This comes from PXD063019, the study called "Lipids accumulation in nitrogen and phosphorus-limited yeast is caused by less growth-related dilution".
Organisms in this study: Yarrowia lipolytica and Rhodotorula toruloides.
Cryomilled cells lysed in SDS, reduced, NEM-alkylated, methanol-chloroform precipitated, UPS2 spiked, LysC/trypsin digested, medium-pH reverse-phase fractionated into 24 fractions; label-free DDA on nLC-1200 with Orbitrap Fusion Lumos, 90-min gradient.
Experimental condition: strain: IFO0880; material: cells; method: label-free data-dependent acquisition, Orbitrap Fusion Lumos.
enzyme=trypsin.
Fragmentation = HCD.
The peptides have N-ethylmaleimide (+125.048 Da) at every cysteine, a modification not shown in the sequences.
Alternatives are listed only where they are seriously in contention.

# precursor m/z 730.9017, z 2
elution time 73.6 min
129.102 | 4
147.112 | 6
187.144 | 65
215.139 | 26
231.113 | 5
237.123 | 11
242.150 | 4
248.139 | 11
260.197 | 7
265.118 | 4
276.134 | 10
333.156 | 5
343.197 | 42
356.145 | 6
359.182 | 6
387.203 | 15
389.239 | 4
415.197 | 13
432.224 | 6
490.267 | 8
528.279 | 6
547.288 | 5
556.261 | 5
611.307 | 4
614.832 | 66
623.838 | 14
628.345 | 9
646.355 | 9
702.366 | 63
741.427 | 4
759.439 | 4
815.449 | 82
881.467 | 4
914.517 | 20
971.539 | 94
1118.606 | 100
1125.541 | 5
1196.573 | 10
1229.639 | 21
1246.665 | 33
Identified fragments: y1 = 147.11, y2 = 260.20, y3 = 389.24, y6 = 702.37, y7 = 815.45, y8 = 914.52, y9 = 971.54, y10 = 1118.61, y11 = 1246.67, y11(2+) = 623.84, b2 = 215.14, b3 = 343.20, b4 = 490.27, b5 = 547.29, b6 = 646.36, b7 = 759.44, y1-H2O = 129.10, y11-NH3 = 1229.64, y11-H2O(2+) = 614.83, b6-H2O = 628.35, b7-H2O = 741.43, a2 = 187.14, IQ internal = 242.15, QF-CO internal = 248.14, QF internal = 276.13, QFG internal = 333.16, PEE internal = 356.15, QFGV internal = 432.22
Putative peptide: TIQFGVLSPEEIK, firm
Theoretical neutral mass: 1459.7922 Da
Precursor error: -2.3 ppm
Explained intensity: 90%
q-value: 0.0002
Observed mass: 1459.789 Da